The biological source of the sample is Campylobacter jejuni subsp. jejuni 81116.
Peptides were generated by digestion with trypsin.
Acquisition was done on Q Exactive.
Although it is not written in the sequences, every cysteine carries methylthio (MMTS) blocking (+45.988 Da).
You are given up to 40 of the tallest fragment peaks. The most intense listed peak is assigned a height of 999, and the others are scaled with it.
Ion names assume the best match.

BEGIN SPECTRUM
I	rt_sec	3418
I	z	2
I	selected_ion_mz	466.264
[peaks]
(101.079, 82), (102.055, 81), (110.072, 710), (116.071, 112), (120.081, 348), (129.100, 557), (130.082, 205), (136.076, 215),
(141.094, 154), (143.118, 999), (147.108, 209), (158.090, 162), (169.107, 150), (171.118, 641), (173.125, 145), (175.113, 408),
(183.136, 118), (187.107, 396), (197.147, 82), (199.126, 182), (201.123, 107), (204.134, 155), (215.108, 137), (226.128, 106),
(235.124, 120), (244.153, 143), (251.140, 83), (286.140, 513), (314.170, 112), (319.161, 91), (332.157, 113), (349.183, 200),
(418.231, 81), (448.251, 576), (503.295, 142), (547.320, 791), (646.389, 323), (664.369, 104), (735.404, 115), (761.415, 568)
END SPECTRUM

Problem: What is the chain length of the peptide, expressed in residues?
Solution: Residues: 9.

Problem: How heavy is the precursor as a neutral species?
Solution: In daltons, 930.513, from (m/z − 1.00728) × 2.

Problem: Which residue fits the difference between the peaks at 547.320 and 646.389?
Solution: Gap: 99.069 | Match: valine (V) | Residue mass: 99.068

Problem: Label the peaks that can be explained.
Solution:
349.183: y3
448.251: y4
547.320: y5
646.389: y6
761.415: y7
286.140: b3
158.090: y1-NH3
332.157: y3-NH3
143.118: a2
187.107: internal VS
314.170: internal DVV

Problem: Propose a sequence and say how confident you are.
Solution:
1) GLDVVVSSR (confident, 99%)

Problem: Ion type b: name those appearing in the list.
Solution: b3.

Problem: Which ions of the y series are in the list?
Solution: y3, y4, y5, y6 and y7.